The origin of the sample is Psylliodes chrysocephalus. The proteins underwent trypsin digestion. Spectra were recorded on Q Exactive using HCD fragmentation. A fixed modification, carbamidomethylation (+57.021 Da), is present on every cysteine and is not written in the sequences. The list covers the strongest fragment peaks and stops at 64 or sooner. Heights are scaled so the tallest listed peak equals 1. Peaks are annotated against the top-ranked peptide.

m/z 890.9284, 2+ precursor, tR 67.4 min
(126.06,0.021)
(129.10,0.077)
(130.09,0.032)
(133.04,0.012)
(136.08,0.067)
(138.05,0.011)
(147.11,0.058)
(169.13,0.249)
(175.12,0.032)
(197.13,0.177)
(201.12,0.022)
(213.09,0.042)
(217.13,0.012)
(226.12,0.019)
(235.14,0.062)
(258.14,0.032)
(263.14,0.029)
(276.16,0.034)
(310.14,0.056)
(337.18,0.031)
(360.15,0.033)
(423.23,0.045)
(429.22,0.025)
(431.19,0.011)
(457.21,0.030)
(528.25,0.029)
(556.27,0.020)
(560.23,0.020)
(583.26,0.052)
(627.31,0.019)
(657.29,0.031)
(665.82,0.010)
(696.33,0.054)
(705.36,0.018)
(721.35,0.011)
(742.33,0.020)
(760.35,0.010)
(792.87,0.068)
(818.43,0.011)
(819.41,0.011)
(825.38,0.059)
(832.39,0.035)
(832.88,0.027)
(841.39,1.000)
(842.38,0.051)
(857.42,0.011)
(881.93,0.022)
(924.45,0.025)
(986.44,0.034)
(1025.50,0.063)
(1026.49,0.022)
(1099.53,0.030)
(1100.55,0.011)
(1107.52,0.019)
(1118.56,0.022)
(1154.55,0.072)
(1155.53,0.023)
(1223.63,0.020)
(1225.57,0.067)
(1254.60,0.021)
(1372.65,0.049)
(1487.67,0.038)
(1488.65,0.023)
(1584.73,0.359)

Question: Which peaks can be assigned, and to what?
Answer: 841.39 (y14++) | 1584.73 (y13) | 169.13 (a2) | 197.13 (b2) | 129.10 (y1-H2O) | 1154.55 (y9) | 792.87 (y13++) | 1225.57 (y10) | 1025.50 (y8) | 825.38 (y6) | 147.11 (y1) | 310.14 (int(PPD)) | 696.33 (y5) | 583.26 (y4) | 1372.65 (y11) | 423.23 (y3) | 213.09 (int(PD)) | 1487.67 (y12) | 832.39 (y14-H2O++) | 276.16 (y2) | 360.15 (int(PDF)) | 130.09 (y1-NH3) | 258.14 (y2-H2O) | 657.29 (int(PPDFAE)) | 457.21 (int(PPDF)) | 832.88 (y14-NH3++) | 924.45 (y7) | 201.12 (int(TV)) | 881.93 (p-H2O++) | 556.27 (b5) | 627.31 (b6) | 133.04 (imm(C(cam))) | 431.19 (int(PDFA)) | 857.42 (b8)

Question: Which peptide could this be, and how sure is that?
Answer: VPPDFAETVELCFEK (almost certain)